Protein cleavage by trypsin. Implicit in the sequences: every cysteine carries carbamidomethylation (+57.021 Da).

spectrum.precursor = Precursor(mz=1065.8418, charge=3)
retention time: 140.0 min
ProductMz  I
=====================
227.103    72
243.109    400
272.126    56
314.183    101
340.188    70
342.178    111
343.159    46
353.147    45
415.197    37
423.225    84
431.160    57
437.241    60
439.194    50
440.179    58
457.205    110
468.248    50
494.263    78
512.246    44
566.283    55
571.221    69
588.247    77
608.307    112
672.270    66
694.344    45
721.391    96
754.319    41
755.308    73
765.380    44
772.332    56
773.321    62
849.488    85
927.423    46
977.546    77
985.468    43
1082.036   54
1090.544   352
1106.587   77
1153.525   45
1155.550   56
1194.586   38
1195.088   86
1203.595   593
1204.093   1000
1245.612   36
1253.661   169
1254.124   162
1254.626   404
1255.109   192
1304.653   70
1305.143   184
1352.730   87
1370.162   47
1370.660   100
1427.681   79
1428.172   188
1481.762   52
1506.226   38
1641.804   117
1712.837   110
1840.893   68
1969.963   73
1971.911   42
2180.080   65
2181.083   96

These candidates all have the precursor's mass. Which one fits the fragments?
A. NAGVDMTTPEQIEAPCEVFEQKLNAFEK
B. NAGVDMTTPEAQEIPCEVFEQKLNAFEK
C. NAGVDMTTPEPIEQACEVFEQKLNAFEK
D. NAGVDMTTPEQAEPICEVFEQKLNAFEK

NAGVDMTTPEPIEQACEVFEQKLNAFEK, option C. Matches among the b and y ions: 22 for A, 22 for B, 26 for C and 22 for D.

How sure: 0.99
Matched peaks: 423.23 (y3), 494.26 (y4), 608.31 (y5), 721.39 (y6), 849.49 (y7), 977.55 (y8), 1106.59 (y9), 1253.66 (y10), 1352.73 (y11), 1481.76 (y12), 1641.80 (y13), 1712.84 (y14), 1840.89 (y15), 1969.96 (y16), 985.47 (y16++), 2180.08 (y18), 1090.54 (y18++), 1203.60 (y20++), 1254.12 (y21++), 1304.65 (y22++), 1370.16 (y23++), 1427.68 (y24++), 243.11 (b3), 342.18 (b4), 457.21 (b5), 588.25 (b6), 1082.04 (y18-NH3++), 1194.59 (y20-H2O++), 1195.09 (y20-NH3++), 1245.61 (y21-NH3++), 439.19 (b5-H2O), 440.18 (b5-NH3), 571.22 (b6-NH3), 672.27 (b7-NH3), 772.33 (b8-H2O), 773.32 (b8-NH3), 314.18 (a4), 227.10 (int PE), 272.13 (int GVD), 340.19 (int EPI), 437.24 (int PEPI), 468.25 (int PIEQ), 566.28 (int PEPIE), 694.34 (int PEPIEQ), 1204.09 (y20++ iso1), 1254.63 (y21++ iso1), 1305.14 (y22++ iso1), 1370.66 (y23++ iso1), 1428.17 (y24++ iso1), 2181.08 (y18 iso1)